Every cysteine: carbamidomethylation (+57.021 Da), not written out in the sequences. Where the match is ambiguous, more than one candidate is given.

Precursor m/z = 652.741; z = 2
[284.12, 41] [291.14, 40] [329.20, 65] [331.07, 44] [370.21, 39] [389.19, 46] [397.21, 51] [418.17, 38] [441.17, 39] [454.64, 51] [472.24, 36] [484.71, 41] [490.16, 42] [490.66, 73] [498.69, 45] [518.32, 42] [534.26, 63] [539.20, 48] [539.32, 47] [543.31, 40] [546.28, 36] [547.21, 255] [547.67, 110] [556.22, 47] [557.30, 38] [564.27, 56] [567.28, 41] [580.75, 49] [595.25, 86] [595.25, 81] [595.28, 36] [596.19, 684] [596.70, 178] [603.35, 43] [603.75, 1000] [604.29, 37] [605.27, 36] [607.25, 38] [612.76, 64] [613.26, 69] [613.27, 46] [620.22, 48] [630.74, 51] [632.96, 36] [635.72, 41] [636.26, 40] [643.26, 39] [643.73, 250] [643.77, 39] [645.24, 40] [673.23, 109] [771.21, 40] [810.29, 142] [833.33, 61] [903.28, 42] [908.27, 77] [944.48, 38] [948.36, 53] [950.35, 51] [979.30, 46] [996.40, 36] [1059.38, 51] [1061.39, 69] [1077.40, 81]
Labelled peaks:
- 771.21: y5
- 908.27: y6 +H
- 454.64: y6^2
- 979.30: y7 +A
- 490.16: y7^2
- 547.67: y8^2 +D
- 596.19: y9^2 +P
- 397.21: b4
- 534.26: b5 +H
- 673.23: y5-H3PO4
- 810.29: y6-H3PO4
- 441.17: y7-H3PO4^2
- 498.69: y8-H3PO4^2
- 547.21: y9-H3PO4^2
- 603.75: precursor-H3PO4^2
- 643.73: precursor-H2O^2
Proposed sequence: LPDAHS[+79.9663]DY[+79.9663]AR
P(correct): 99%
Competing matches: none found
Mods: phosphorylation on S6 and phosphorylation on Y8; Molecular formula: C49H75N15O23P2; Monoisotopic mass: 1303.4635 Da; Intensity explained: 55%; Bond coverage: 5 of 9; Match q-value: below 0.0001; Taxon: Homo sapiens; Observed mass: 1303.467 Da; Residues whose order the peaks leave open: S6-R10

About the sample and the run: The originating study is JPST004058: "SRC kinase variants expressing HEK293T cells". The sample was obtained from Homo sapiens. Sample details: strain: HEK293T; material: cell lysate; extract: TiO2 phosphopeptide enrichment. Digestion was done with trypsin.